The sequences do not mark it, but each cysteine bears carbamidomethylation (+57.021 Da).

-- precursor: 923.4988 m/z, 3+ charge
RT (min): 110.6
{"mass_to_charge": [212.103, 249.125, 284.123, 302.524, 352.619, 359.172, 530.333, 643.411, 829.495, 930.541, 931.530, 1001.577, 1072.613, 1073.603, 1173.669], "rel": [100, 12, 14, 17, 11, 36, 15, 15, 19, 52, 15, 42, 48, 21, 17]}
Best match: AIPNFTVVRPADANETAATWLEILR
Match confidence: 0.90
Calculated monoisotopic mass: 2767.4657 Da | Backbone bonds with an ion: 7 of 24 | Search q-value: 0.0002 | Precursor neutral mass: 2767.475 Da | Order not fixed by the main ion series: A1-E15, E22-R25
Peak annotations: {"internal PN": 212.103, "y7+": 930.541, "y9+": 1072.613, "y8+": 1001.577, "internal PNF": 359.172, "y6+": 829.495, "y10+": 1173.669, "y4+": 530.333, "y5+": 643.411, "internal PAD": 284.123, "internal FT": 249.125}

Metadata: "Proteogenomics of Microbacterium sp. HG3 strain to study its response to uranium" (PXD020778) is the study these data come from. Species of origin: Microbacterium sp. The proteins were cleaved with trypsin. Data were collected on Q Exactive HF.